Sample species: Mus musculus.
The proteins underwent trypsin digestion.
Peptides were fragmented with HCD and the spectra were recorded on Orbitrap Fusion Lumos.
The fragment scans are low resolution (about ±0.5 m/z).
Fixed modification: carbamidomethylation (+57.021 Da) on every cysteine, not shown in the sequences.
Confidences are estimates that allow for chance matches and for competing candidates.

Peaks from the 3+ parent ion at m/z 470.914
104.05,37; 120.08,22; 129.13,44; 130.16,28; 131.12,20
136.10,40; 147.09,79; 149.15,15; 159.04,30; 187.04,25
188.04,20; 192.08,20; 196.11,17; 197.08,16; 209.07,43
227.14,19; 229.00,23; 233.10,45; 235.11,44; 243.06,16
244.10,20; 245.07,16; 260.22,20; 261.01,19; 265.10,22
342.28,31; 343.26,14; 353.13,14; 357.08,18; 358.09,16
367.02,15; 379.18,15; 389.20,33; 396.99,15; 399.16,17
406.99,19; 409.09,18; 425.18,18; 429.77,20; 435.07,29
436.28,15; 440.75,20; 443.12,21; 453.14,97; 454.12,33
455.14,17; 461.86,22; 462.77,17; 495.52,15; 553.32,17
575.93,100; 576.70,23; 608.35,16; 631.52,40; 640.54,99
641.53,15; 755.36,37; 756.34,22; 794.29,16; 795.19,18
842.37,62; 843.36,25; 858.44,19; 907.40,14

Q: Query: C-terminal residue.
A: K, lysine.

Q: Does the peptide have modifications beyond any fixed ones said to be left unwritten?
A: Nope.

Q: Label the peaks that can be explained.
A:
104.05 → imm M
129.13 → y1-H2O
136.10 → imm Y
147.09 → y1
233.10 → a2
243.06 → b2-H2O or y2-NH3
260.22 → y2
379.18 → y6++
429.77 → y7++
553.32 → b4
575.93 → y9++
640.54 → y10++
858.44 → y7

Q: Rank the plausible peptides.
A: MEYETLRDLLK [99%]

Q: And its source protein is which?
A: LEK1 (Cenpf, Q155P7), residues 750 to 760.